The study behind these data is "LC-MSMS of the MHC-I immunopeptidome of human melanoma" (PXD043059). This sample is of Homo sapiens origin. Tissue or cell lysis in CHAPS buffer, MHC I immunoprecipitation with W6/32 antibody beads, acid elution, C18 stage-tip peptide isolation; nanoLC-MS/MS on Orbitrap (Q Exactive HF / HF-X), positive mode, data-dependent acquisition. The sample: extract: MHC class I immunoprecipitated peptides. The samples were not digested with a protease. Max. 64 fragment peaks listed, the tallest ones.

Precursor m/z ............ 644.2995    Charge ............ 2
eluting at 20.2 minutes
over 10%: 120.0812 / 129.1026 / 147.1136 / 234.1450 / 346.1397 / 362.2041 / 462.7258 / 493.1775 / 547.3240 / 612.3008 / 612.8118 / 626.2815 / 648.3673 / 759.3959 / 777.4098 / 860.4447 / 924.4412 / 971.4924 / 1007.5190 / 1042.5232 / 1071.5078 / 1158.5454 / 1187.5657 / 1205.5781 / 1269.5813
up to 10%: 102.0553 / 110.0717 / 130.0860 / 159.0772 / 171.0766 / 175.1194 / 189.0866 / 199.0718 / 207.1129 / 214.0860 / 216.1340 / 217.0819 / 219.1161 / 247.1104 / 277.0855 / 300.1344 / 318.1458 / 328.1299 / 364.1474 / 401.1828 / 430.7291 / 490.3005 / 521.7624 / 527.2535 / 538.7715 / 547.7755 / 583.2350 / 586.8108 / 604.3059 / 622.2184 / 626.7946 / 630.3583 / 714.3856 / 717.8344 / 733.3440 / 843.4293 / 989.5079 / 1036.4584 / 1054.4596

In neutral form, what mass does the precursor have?
(m/z − 1.00728) × 2 = 1286.584 Da.

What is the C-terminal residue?
Lysine, K.

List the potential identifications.
ESFM[Oxidation]ETGKGASK (confident, 99%)

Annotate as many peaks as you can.
a1+ 102.0553
imm. F 120.0812
y1-H2O+ 129.1026
y1-NH3+ 130.0860
y1+ 147.1136
int TG 159.0772
a2+ 189.0866
b2-H2O+ 199.0718
y2-H2O+ 216.1340
b2+ 217.0819
y2+ 234.1450
int M[Oxidation]E 277.0855
b3-H2O+ 346.1397
y4+ 362.2041
b3+ 364.1474
y9-CH4SO++ 430.7291
y9++ 462.7258
y5+ 490.3005
b4-H2O+ 493.1775
y10-H2O++ 527.2535
y6+ 547.3240
p-CH4SO++ 612.3008
b5-H2O+ 622.2184
y7-H2O+ 630.3583
y7+ 648.3673
y8-H2O+ 759.3959
y8+ 777.4098
y9-CH4SO+ 860.4447
y9+ 924.4412
y10-CH4SO+ 1007.5190
b10-H2O+ 1036.4584
b10+ 1054.4596
y10+ 1071.5078
y11+ 1158.5454

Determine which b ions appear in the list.
b2, b3 and b10.

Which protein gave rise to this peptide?
Interferon-inducible double-stranded RNA-dependent protein kinase activator A (PRKRA, O75569), residues 166 to 177.

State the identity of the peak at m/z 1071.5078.
The m/z 1071.5078 peak is y10+, meaning the last 10 residues (FMETGKGASK), charge 1+.